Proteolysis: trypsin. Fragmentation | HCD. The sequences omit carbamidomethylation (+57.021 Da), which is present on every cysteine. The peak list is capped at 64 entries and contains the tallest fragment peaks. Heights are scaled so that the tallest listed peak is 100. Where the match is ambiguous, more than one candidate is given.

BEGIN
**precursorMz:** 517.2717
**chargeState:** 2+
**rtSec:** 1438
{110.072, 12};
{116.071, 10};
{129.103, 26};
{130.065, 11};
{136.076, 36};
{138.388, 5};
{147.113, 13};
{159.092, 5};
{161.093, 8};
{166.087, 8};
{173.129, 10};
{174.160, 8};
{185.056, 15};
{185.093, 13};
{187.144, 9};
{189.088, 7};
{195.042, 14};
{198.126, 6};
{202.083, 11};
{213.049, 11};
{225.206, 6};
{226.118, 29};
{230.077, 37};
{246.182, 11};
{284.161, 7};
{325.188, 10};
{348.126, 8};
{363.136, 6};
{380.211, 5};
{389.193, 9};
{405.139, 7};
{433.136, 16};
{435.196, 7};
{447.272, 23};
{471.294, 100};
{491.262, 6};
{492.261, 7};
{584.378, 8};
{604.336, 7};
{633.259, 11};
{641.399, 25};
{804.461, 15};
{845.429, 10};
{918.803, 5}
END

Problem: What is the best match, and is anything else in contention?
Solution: DNYGIPQVK, probability 99%

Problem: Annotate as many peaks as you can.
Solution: 129.103 is y1-H2O, 136.076 is immonium Y, 147.113 is y1, 202.083 is a2, 213.049 is b2-NH3, 226.118 is int PQ, 230.077 is b2, 246.182 is y2, 325.188 is int PQV, 433.136 is b4-NH3, 471.294 is y4, 584.378 is y5, 641.399 is y6, 804.461 is y7

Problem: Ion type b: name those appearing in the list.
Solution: b2.

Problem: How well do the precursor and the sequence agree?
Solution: Calc. m/z 517.2693, error +4.7 ppm.